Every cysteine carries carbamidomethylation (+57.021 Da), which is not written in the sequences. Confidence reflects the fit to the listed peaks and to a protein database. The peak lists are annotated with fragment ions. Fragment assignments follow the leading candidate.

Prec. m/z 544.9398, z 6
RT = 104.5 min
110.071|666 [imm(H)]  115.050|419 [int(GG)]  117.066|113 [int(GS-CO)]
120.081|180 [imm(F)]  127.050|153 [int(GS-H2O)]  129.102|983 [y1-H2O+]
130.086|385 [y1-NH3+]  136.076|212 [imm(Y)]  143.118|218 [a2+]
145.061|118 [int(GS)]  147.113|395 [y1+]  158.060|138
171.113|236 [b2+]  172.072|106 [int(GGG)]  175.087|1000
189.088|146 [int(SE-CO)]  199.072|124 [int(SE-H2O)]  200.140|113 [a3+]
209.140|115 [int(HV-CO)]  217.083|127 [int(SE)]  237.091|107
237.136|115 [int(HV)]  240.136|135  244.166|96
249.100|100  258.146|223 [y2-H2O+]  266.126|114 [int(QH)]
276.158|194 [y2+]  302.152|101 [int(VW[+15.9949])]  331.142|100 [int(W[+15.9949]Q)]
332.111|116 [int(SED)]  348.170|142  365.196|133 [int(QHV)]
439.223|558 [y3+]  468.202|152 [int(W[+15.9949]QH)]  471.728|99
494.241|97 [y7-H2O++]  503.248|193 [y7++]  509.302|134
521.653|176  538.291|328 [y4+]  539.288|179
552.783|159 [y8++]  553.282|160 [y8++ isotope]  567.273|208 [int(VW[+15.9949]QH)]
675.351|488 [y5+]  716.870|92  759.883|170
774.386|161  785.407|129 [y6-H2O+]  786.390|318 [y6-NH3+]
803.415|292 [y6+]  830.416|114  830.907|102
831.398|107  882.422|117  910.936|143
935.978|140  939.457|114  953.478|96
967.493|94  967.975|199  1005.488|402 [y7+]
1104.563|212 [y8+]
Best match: LGGGSEDAKEIM[+15.9949]QHRFFAGIVW[+15.9949]QHVYEK 0.40

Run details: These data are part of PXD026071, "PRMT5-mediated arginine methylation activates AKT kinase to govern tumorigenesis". The material is from Homo sapiens. Sample details: strain: HEK293T; material: cells; genotype: HA-AKT1 overexpression; time: 48 h post transfection; extract: HA immunoprecipitation, AKT1 gel band. Enzymatic digestion was performed using trypsin. These are HCD spectra acquired on Orbitrap Fusion Lumos.